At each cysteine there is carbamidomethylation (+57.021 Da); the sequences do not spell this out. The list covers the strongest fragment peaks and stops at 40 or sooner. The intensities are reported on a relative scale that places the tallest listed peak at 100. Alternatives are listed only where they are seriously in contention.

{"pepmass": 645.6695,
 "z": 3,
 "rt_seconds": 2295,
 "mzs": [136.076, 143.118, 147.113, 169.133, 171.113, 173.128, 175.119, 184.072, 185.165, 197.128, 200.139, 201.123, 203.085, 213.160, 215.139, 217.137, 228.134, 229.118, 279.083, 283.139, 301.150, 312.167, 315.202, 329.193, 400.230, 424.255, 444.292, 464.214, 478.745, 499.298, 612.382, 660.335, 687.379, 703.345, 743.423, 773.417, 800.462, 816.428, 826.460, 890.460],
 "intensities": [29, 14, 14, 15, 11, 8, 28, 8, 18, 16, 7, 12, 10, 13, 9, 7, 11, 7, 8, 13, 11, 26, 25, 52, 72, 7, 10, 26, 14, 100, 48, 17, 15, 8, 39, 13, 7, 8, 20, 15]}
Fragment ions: y1 +R (175.12), y3 +PG (329.19), y4 +A (400.23), y5 +V (499.30), y6 +L (612.38), y7 +M (743.42), y8 +M(ox) (890.46), b3 +DGK (301.15), b4 +Y (464.21), b6 +PV (660.34), b7 +L (773.42), y3-NH3 (312.17), y8-CH4SO (826.46), b3-H2O (283.14), b9-H2O^2+ (478.75), int VA-CO (143.12), int PV-CO (169.13), int VA (171.11), int VL-CO (185.17), int PV (197.13), int LN-CO (200.14), int VL (213.16), int LN (228.13), int M(ox)M (279.08), int PVLN (424.26), Imm-Y (136.08)
Peptide call: DGKYPVLNSAM(ox)MLVAPGR
Probability: 98%
Lower-ranked matches: n/a
PTMs: oxidation on M11
Formula: C84H139N23O25S2
Precursor error: +5.8 ppm
Explained intensity: 81%
Stretches of unproven order: D1-K3, P5-V6, N8-A10, P16-G17

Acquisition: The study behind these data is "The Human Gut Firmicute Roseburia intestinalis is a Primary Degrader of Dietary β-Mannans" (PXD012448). The sample analysed here came from Roseburia intestinalis L1-82. The sample: strain: L1-82; genome: PRJNA30005; medium: YCFA with 0.5% glucose; time: mid-exponential phase. The peptides come from proteins digested with trypsin. Setup: Q Exactive, HCD.